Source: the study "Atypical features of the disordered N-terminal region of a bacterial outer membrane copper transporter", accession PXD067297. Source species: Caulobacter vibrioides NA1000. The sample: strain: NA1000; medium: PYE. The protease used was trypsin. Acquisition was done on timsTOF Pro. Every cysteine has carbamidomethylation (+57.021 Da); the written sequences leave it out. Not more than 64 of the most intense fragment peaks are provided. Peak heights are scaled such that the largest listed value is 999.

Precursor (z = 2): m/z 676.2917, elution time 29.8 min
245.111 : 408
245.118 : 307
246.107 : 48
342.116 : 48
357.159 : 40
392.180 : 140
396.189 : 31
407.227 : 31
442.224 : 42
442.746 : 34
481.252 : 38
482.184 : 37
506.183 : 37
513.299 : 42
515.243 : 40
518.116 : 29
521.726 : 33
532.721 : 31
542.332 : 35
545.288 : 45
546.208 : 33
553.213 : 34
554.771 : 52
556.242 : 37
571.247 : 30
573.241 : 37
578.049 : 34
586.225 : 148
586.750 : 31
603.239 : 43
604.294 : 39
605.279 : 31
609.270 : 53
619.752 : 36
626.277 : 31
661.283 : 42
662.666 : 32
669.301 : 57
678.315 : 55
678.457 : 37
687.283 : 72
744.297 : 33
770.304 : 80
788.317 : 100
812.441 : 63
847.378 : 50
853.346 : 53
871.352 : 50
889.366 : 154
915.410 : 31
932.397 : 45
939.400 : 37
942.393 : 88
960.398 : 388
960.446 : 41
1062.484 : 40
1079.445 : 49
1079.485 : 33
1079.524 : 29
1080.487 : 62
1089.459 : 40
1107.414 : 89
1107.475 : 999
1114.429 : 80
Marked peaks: b10+ (1107.475), y2+ (245.111), b9+ (960.398), b8+ (889.366), b5+ (586.225), y3+ (392.180), b7+ (788.317), b9-H2O+ (942.393), b7-H2O+ (770.304), b6+ (687.283), b8-H2O+ (871.352), b10-H2O+ (1089.459)
Candidate sequences:
1) DFADHTTTAFPE: 0.99
Mods: none; Elemental formula: C60H82N14O22; Monoisotopic mass: 1350.5728 Da; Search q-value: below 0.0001; Protein's organism: Caulobacter vibrioides; Measured neutral mass: 1350.569 Da; Order not fixed by the main ion series: D1-H5, P11-E12